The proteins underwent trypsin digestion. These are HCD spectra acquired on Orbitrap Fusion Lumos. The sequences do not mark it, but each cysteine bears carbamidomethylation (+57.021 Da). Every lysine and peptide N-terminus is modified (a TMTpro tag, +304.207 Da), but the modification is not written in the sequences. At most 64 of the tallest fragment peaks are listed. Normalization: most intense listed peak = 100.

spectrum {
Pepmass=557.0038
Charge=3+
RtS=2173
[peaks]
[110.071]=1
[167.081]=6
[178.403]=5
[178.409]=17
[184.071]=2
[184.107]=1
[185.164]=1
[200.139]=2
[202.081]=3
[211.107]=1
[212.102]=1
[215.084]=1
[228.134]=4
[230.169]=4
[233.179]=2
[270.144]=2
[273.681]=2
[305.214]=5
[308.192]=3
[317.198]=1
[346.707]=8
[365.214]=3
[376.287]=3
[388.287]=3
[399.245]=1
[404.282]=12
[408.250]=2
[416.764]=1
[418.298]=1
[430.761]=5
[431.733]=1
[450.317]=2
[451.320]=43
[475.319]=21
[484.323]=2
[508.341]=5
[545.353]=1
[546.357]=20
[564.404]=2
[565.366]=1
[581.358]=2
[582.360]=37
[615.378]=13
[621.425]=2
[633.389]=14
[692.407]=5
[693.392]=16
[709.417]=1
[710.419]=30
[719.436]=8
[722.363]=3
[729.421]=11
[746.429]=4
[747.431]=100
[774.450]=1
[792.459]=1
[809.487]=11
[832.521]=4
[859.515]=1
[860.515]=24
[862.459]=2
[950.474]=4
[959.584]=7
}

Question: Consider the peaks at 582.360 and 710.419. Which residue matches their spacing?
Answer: Gap: 128.059 | Match: glutamine (Q) | Residue mass: 128.059

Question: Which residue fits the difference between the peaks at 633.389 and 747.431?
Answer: The residue mass of asparagine (N) is 114.043, which matches the gap of 114.042.

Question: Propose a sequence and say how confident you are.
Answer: VAASNIVQMK
Probability correct: 99%
Alternative assignments: none

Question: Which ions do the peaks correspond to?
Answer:
| m/z | ion |
|---|---|
| 451.320 | y(1) |
| 582.360 | y(2) |
| 710.419 | y(3) |
| 809.487 | y(4) |
| 404.282 | b(1) |
| 475.319 | b(2) |
| 546.357 | b(3) |
| 633.389 | b(4) |
| 747.431 | b(5) |
| 860.515 | b(6) |
| 959.584 | b(7) |
| 692.407 | y(3)-H2O |
| 693.392 | y(3)-NH3 |
| 792.459 | y(4)-NH3 |
| 615.378 | b(4)-H2O |
| 729.421 | b(5)-H2O |
| 376.287 | a(1) |
| 719.436 | a(5) |
| 832.521 | a(6) |
| 184.071 | SN-H2O internal |
| 200.139 | NI-CO internal |
| 202.081 | SN internal |
| 228.134 | NI internal |
| 305.214 | cleaved tag |

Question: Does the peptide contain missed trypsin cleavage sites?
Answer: Count: 0.